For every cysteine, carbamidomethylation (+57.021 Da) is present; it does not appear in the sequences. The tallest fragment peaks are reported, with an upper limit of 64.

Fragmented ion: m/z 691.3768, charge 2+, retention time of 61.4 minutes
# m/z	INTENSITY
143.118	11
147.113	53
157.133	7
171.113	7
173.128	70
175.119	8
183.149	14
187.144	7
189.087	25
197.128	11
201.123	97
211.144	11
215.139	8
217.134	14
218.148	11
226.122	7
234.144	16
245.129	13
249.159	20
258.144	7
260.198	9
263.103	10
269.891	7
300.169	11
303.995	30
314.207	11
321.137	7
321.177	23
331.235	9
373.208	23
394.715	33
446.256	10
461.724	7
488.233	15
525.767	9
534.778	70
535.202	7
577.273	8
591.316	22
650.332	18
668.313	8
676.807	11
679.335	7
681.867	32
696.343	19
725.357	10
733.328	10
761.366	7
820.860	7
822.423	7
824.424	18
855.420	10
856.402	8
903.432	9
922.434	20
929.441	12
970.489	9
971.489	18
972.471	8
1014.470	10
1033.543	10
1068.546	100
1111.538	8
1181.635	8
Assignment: TVLPFVNTHPEK - 99%
Mods: none | Error: -0.8 ppm | Matched intensity: 52% | Cleavages seen: 7 of 11 | Measured neutral mass: 1380.739 Da | Order not shown by the fragments: T1-V2, N7-H9, P10-E11
Labelled peaks: y_1 = 147.113, y_3 = 373.208, y_6 = 725.357, y_7 = 824.424, y_8 = 971.489, y_9 = 1068.546, y_9^2 = 534.778, y_10 = 1181.635, y_10^2 = 591.316, b_2 = 201.123, b_3 = 314.207, y_2-H2O = 258.144, y_9-H2O^2 = 525.767, a_2 = 173.128, internal LP-CO = 183.149, internal LP = 211.144, internal PF-CO = 217.134, internal PF = 245.129, internal PFVNTH = 696.343

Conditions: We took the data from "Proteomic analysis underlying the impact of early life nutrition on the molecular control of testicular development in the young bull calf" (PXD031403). Derived from Bos taurus. Experimental condition: material: testes parenchyma. The protease used was trypsin. Peptides were fragmented with HCD and the spectra were recorded on Q Exactive.